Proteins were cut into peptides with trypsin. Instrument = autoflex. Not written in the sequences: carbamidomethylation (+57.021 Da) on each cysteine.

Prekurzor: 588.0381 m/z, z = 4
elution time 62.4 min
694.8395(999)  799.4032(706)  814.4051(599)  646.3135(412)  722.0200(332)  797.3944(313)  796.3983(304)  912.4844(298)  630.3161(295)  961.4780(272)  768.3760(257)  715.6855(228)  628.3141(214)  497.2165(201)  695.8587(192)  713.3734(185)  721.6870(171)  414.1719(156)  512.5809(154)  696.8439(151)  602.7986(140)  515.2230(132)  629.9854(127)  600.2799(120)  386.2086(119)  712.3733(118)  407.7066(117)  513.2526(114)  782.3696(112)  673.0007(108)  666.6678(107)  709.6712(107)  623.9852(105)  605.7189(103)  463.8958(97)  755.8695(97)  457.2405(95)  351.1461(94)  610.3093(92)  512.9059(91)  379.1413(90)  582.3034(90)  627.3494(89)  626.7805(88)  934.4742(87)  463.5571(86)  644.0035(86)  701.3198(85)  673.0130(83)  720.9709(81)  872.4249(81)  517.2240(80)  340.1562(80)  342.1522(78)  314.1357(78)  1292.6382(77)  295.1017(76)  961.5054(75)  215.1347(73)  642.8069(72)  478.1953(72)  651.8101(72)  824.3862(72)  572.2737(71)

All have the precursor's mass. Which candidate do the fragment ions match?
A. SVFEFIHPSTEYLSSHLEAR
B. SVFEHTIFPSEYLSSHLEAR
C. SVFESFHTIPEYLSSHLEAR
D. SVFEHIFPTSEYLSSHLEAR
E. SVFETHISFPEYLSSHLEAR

Select B (SVFEHTIFPSEYLSSHLEAR).

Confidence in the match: very high
Peak identities: 314.1357 internal PSE | 407.7066 b7 2+ | 414.1719 internal FEH | 463.5571 y12 3+ | 463.8958 y12 3+ iso1 | 512.5809 y13 3+ | 515.2230 internal FEHT | 600.2799 b5 | 602.7986 y10 2+ | 646.3135 y11 2+ | 694.8395 y12 2+ | 701.3198 b6 | 712.3733 y6 | 721.6870 y18 3+ | 722.0200 y18 3+ iso1 | 768.3760 y13 2+ | 782.3696 y7-NH3 | 796.3983 b7-H2O | 797.3944 b7-H2O iso1 | 799.4032 y7 | 814.4051 b7 | 912.4844 y8 | 961.4780 b8